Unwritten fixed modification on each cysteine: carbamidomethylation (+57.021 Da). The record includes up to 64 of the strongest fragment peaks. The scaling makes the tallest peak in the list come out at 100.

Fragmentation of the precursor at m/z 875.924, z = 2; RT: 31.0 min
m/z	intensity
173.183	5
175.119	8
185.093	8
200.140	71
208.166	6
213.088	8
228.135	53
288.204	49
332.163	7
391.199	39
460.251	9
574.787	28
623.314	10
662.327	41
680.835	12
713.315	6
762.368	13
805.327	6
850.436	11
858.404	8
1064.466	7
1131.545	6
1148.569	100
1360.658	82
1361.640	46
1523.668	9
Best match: NLYPDPSNNLYGDLR, probability 99%
PTMs: none
Matched intensity: 78%
Bonds covered: 8 of 14
Stretches of unproven order: N1-L2, P4-D5, P6-N8, N9-L10, G12-D13
Peaks accounted for:
175.119 → y1
288.204 → y2
460.251 → y4
623.314 → y5
850.436 → y7
1148.569 → y10
574.787 → y10++
1360.658 → y12
680.835 → y12++
762.368 → y13++
228.135 → b2
391.199 → b3
1131.545 → y10-NH3
200.140 → a2
185.093 → internal-PS
213.088 → internal-PD

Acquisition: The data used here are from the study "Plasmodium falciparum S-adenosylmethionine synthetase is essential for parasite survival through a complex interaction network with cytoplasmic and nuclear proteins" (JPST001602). Sample conditions: organism: Plasmodium falciparum; strain: NF54; extract: streptavidin pull-down of biotinylated proteins; method: nanoLC-MS/MS Orbitrap Exploris 480 DDA positive mode. Proteolytic enzyme: trypsin. Fragmentation was carried out by HCD.